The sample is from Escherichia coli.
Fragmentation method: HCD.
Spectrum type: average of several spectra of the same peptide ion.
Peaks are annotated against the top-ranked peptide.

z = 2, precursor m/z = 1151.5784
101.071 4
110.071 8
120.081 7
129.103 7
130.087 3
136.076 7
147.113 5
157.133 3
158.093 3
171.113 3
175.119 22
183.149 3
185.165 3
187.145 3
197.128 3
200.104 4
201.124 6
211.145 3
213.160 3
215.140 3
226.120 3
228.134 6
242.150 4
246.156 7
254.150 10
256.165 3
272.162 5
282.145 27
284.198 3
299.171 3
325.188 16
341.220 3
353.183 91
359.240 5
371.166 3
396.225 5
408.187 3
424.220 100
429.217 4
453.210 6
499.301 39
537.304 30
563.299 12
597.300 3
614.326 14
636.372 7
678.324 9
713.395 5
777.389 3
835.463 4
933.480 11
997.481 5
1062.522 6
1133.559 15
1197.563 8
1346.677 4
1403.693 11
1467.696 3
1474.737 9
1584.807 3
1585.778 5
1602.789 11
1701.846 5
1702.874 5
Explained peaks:
b_5	424.22
b_4	353.18
y_5-CH4SO	499.30
b_6	537.30
b_3	282.15
y_1	175.12
a_4	325.19
y_11-CH4SO	1133.56
y_6-CH4SO	614.33
y_5	563.30
y_14-CH4SO	1403.69
y_9-CH4SO	933.48
y_16-CH4SO	1602.79
a_3	254.15
y_15-CH4SO	1474.74
y_6	678.32
y_11	1197.56
y_2	246.16
b_7	636.37
immonium Y	136.08
int(VQ)	228.13
y_10-CH4SO	1062.52
y_9	997.48
y_17-CH4SO	1701.85
y_3	359.24
a_5	396.23
y_7-CH4SO	713.40
y_17-CH4SO iso1	1702.87
int(QA)	200.10
immonium Q	101.07
y_13-CH4SO	1346.68
int(VAA)	242.15
b_9	835.46
int(VA)	171.11
int(LV)	213.16
int(LV-CO)	185.17
y_1-NH3	158.09
int(QAGN)	371.17
y_14	1467.70
int(ALV)	284.20
int(LVQ)	341.22
y_7	777.39
int(AAL)	256.17
int(VQA)	299.17
Candidate peptides:
  Q[-17.0265]VAAALVQAGNVAEGYVN[+0.9840]GM[+15.9949]LAR	very high
Modifications: cyclisation to pyroglutamate on Q1, deamidation on N18 and oxidation on M20; Calculated mass: 2301.1423 Da; Protein match: Multiphosphoryl transfer protein (fruB, P69811); Position in protein: 24-46; Residues whose order the peaks leave open: Q1-A3, Q8-A9, G10-V12, A13-E14, G15-Y16, G19-M20